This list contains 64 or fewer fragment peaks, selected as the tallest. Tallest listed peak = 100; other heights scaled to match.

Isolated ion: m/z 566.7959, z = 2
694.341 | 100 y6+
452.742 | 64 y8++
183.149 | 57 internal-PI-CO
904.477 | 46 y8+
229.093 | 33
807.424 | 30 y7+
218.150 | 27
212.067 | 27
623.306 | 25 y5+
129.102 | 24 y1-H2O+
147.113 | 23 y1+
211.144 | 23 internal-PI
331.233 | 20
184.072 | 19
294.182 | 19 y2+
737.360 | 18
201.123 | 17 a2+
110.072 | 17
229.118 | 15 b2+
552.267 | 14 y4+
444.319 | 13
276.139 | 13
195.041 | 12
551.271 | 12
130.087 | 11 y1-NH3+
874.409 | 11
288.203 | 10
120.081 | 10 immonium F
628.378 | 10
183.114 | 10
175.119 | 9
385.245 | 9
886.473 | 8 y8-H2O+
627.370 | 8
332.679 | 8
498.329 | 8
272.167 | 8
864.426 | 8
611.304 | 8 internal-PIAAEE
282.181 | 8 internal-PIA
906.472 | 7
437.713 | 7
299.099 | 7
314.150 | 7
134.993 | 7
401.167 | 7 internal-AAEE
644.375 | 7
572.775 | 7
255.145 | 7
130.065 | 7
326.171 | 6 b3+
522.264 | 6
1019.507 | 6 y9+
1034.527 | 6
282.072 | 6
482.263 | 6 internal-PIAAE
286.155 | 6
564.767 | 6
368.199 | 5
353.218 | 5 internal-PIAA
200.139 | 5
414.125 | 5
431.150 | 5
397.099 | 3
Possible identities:
1. IDPIAAEEFK: 99%
PTMs: none
Elemental formula: C52H81N11O17
Precursor mass error: -3.5 ppm
Intensity explained: 55%
Cleavages seen: 8 of 9
Protein's organism: Homo sapiens
Residues whose order the peaks leave open: none

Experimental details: Taxonomy: Homo sapiens. MS2 fragmentation method: HCD.